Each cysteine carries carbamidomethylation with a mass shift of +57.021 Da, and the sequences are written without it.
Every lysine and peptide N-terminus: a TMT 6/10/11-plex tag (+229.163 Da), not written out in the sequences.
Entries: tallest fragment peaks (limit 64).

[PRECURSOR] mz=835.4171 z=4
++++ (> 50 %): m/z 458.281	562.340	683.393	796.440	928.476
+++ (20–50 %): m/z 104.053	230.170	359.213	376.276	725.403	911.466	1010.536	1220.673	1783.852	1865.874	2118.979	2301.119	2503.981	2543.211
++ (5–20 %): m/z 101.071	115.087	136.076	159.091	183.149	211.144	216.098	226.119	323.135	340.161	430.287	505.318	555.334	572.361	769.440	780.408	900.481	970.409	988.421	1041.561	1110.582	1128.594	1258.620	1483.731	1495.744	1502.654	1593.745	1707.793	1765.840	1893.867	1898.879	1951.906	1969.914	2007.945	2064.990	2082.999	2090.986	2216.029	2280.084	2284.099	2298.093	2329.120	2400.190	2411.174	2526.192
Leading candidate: EVPQNMLSQLADGGWPQPIVDAYGEK, carrying a calcium ion in place of two protons (+37.947 Da) at an undetermined site
Conf.: high, 90%
Source protein: Putative peptidyl-prolyl cis-trans isomerase (SAV0954, Q99VD4)
Precursor neutral mass: 3337.639 Da
Ion assignments:
- Imm-Q, 101.07
- Imm-M, 104.05
- Imm-Y, 136.08
- Imm-W, 159.09
- int. PI-CO, 183.15
- int. PI, 211.14
- int. SQ, 216.10
- int. PQ, 226.12
- tag ion, 230.17
- int. PQN, 340.16
- b1, 359.21
- y1, 376.28
- a2, 430.29
- b2, 458.28
- y2, 505.32
- b3, 555.33
- y3, 562.34
- b4, 683.39
- y4, 725.40
- b5-NH3, 780.41
- y5, 796.44
- a6, 900.48
- y6, 911.47
- b6, 928.48
- y7, 1010.54
- b7, 1041.56
- b8-H2O, 1110.58
- b8, 1128.59
- y9, 1220.67
- b12, 1593.75
- b14, 1707.79
- a15, 1865.87
- b15, 1893.87
- y15, 1898.88
- y16-H2O, 1951.91
- y16, 1969.91
- y17-H2O, 2064.99
- y17, 2083.00
- a17, 2090.99
- b17, 2118.98
- b18, 2216.03
- y19-H2O, 2280.08
- y19, 2298.09
- a19, 2301.12
- b19, 2329.12
- y20, 2411.17
- b21-NH3, 2526.19
- b21, 2543.21

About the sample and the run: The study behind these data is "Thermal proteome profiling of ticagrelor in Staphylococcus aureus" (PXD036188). Species sampled: Staphylococcus aureus. Recorded for this sample: tmt mix: ticagrelor doses and temperatures (2D thermal proteome profiling). Enzyme used for proteolysis: trypsin. The instrument in this experiment was Q Exactive.